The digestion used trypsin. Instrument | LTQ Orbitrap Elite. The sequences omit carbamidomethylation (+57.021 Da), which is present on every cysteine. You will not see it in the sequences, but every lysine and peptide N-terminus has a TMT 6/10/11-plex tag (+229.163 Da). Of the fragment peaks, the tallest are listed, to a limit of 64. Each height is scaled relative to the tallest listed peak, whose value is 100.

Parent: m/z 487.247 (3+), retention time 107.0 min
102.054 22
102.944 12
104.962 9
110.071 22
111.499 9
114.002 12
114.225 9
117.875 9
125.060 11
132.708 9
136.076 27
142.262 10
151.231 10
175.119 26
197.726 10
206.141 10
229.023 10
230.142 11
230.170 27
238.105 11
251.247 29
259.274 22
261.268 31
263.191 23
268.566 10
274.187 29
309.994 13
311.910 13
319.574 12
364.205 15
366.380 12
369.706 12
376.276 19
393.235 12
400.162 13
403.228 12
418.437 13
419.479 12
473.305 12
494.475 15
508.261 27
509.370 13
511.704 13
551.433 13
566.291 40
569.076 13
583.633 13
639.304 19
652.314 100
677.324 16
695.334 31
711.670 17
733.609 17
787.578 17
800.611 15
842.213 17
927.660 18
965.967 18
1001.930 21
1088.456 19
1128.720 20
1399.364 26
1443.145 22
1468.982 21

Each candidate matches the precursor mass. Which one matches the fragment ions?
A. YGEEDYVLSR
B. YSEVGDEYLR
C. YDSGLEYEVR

C
The b and y ions that match come to 2 for A, 3 for B and 8 for C.

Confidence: confident, 99%
Peak labels: {"175.119": "y1", "274.187": "y2", "403.228": "y3", "566.291": "y4", "695.334": "y5", "393.235": "b1", "508.261": "b2", "652.314": "b4", "677.324": "y5-18", "102.054": "immonium E", "136.076": "immonium Y", "230.170": "whole tag"}